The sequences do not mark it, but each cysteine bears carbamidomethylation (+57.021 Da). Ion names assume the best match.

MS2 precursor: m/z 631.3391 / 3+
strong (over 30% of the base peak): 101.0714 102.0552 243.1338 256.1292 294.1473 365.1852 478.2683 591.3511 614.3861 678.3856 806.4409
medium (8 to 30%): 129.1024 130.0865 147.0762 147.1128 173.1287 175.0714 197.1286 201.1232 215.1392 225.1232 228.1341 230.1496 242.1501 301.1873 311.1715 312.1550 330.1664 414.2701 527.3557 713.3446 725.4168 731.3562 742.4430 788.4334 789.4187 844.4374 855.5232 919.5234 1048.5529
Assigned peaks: 147.1128 (y(1) +K) | 294.1473 (y(2) +M(+15.99)) | 365.1852 (y(3) +A) | 478.2683 (y(4) +L) | 591.3511 (y(5) +L) | 678.3856 (y(6) +S) | 806.4409 (y(7) +Q) | 919.5234 (y(8) +L) | 175.0714 (b(2) +SS) | 731.3562 (b(7)) | 844.4374 (b(8) +I) | 129.1024 (y(1)-18) | 130.0865 (y(1)-17) | 230.1496 (y(2)-64) | 301.1873 (y(3)-64) | 414.2701 (y(4)-64) | 527.3557 (y(5)-64) | 614.3861 (y(6)-64) | 742.4430 (y(7)-64) | 788.4334 (y(7)-18) | 789.4187 (y(7)-17) | 855.5232 (y(8)-64) | 256.1292 (b(3)-18) | 713.3446 (b(7)-18) | 147.0762 (a(2)) | 173.1287 (internal SL-28) | 201.1232 (internal SL) | 215.1392 (internal LE-28) | 225.1232 (internal LE-18) | 228.1341 (internal VQ) | 242.1501 (internal LQ) | 243.1338 (internal LE) | 312.1550 (internal SLE-18) | 330.1664 (internal SLE) | 101.0714 (imm(Q)) | 102.0552 (imm(E))
Best match: SSVQSLEIELQSLLAM(+15.99)K
Confidence: secure
Close rivals: none
Molecular formula: C81H142N20O29S | Mass error: -0.9 ppm | Explained intensity: 94% | From protein: Si:dkeyp-113d7.4 protein (krt1-19e, Q1JQ08) | Protein positions: 352-368 | Taxon: Danio rerio | Observed mass: 1890.995 Da | Order taken from the database: V3-E7

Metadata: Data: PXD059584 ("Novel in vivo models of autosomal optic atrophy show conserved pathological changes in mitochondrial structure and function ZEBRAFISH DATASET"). Species: Danio rerio. Proteins were subjected to digestion with trypsin. Acquisition was done on Q Exactive. Charge deconvolution was applied to those fragments whose charge was readable.